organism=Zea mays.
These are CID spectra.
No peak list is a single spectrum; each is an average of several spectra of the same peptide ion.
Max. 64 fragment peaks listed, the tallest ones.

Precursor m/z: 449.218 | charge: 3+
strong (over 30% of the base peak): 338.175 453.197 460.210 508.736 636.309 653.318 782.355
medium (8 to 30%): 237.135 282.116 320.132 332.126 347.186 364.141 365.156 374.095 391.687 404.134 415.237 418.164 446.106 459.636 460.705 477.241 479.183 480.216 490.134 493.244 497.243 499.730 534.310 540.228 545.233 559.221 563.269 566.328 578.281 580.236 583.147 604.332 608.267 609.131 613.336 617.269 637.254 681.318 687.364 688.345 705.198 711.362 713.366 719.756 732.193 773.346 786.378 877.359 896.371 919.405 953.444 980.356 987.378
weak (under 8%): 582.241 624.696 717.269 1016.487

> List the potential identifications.
1. ITDPHELSDYR (0.99)

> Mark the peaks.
[(338.175, "y2"), (391.687, "y6(2+)"), (453.197, "y3"), (460.210, "y7(2+)"), (460.705, "y7(2+) M+1"), (477.241, "internal-PHEL"), (479.183, "internal-DPHE"), (499.730, "y8-H2O(2+)"), (508.736, "y8(2+)"), (540.228, "y4"), (608.267, "y10-NH3(2+)"), (636.309, "y5-NH3"), (653.318, "y5"), (782.355, "y6"), (919.405, "y7"), (1016.487, "y8")]

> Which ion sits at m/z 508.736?
mz=508.736; ion=y8(2+); description=the last 8 residues (PHELSDYR), charge 2+

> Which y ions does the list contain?
y2, y3, y4, y5, y6, y7 and y8.